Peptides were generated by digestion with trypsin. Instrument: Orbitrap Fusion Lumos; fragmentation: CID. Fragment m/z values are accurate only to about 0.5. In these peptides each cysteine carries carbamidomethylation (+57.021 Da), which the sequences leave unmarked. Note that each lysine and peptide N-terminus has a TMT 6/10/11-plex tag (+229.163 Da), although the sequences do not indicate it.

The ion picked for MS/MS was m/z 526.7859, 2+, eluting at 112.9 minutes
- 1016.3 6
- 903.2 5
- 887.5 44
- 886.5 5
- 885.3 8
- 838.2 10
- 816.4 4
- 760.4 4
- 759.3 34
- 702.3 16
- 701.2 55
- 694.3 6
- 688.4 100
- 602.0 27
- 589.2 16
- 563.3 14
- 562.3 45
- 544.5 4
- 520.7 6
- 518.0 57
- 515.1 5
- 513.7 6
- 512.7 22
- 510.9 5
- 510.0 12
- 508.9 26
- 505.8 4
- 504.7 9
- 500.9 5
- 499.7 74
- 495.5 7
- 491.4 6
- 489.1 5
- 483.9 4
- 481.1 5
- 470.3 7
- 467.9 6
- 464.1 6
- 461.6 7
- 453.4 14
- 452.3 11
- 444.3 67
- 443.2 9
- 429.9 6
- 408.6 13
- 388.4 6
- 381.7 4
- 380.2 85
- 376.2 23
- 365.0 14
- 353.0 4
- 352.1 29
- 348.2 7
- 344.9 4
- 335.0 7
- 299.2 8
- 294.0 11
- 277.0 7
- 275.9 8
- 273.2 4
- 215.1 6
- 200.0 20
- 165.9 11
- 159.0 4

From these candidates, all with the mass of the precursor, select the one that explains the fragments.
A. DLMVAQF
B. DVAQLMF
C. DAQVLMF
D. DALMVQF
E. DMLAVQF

DLMVAQF, listed as A. Matched b and y ions stand at 9 for A, 5 for B, 5 for C, 5 for D and 7 for E.

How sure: firm
Assignments:
165.9	y1
294.0	y2
365.0	y3
464.1	y4
589.2	b3
688.4	b4
759.3	b5
887.5	b6
275.9	y2-H2O
348.2	y3-NH3
518.0	precursor-H2O^2
760.4	b5+i